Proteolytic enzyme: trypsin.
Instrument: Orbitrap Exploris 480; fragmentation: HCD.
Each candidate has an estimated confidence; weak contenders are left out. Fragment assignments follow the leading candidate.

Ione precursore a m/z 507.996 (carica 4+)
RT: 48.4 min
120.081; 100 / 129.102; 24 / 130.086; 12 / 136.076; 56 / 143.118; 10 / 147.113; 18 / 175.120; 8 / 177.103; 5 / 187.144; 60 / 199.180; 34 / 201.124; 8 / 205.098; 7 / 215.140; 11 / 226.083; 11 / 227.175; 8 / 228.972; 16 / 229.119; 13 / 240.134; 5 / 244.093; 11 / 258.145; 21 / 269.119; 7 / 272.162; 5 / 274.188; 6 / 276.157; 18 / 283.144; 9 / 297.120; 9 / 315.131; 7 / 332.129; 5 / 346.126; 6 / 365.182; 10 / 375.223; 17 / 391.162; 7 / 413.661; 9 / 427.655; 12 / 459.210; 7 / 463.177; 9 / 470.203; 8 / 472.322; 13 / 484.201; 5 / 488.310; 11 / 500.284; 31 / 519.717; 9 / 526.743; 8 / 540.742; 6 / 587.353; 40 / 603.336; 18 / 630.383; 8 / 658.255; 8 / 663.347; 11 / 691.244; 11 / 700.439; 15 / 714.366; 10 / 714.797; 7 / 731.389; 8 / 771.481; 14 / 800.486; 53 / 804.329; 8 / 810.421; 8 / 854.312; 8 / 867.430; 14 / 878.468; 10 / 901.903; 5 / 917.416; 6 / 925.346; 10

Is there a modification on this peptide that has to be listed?
No, nothing to report.

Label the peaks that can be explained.
147.113 y1 | 276.157 y2 | 375.223 y3 | 488.310 y4 | 603.336 y5 | 731.389 y6 | 878.468 y7 | 901.903 y15^2 | 227.175 b2 | 917.416 b8 | 459.210 b8^2 | 540.742 b9^2 | 129.102 y1-H2O | 130.086 y1-NH3 | 258.145 y2-H2O | 714.366 y6-NH3 | 199.180 a2 | 391.162 FQD internal | 120.081 F immonium | 136.076 Y immonium

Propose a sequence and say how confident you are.
1) LLGDEHDHYAFQDLVEK, 0.99

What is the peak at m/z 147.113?
The peak at m/z 147.113 is y1: the last residue (K), charge 1+.